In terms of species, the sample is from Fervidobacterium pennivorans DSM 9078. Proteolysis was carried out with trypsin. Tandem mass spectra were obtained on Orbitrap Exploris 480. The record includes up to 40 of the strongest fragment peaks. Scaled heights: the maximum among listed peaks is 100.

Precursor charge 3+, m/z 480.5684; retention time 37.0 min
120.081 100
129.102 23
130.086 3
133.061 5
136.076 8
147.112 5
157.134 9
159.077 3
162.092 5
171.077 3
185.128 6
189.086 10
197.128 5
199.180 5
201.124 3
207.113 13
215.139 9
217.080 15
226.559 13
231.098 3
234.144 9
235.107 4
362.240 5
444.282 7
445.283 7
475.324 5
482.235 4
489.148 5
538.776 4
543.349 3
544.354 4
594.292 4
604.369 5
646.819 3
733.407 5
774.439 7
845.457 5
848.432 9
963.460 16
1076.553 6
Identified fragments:
147.112  y1+
234.144  y2+
362.240  y3+
475.324  y4+
604.369  y5+
733.407  y6+
848.432  y7+
963.460  y8+
482.235  y8++
1076.553  y9+
538.776  y9++
646.819  y11++
235.107  b2+
129.102  y1-H2O+
130.086  y1-NH3+
594.292  y10-H2O++
207.113  a2+
189.086  int SE-CO
217.080  int SE
489.148  int DDEE
120.081  immonium F
ID: FSELDDEELKSK
Match confidence: 99%
Runners-up: none in contention
Precursor error: +0.4 ppm
Intensity explained: 70%
Protein match: Zn-dependent protease with chaperone function (Ferpe_1688, H9UE03)
Residues: 203-214